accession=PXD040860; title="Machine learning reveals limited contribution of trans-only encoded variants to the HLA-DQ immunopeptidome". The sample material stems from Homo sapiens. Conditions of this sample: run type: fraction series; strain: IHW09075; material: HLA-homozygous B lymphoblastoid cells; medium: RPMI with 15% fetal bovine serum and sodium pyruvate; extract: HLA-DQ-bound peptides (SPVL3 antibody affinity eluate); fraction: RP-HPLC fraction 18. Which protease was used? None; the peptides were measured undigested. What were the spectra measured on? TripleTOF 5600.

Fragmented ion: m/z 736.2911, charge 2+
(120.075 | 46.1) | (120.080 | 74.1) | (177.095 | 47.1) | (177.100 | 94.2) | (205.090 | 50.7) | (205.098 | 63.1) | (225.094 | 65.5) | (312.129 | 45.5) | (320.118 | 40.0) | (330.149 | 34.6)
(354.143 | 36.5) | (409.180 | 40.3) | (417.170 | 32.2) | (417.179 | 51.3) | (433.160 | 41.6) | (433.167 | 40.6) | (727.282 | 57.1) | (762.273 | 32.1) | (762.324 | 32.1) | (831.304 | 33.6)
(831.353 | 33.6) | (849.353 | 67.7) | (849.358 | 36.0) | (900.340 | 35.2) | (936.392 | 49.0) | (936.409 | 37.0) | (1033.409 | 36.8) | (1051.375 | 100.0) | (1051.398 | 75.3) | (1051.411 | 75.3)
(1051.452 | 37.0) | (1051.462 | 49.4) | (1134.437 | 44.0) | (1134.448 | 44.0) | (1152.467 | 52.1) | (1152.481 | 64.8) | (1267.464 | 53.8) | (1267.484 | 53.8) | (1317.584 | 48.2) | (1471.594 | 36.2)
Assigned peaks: 120.080 (imm. F); 177.100 (a2); 205.098 (b2); 312.129 (y3-H2O); 320.118 (b3); 330.149 (y3); 354.143 (int. ESH); 417.170 (y4); 727.282 (prec-H2O 2+); 762.324 (y7); 831.353 (y8-H2O); 849.353 (y8); 936.392 (y9); 1033.409 (y10-H2O); 1051.398 (y10); 1134.437 (y11-H2O); 1152.467 (y11); 1267.484 (y12); 1471.594 (prec)
Best hit: GFDTDSSCLESHSS
Confidence: very high, 99%
Modifications: none
Formula: C58H86N16O27S
Calculated monoisotopic mass: 1470.5569 Da
Precursor mass error: +7.3 ppm
Share of listed intensity explained: 48%
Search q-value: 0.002
Order not fixed by the main ion series: G1-F2, C8-E10, H12-S14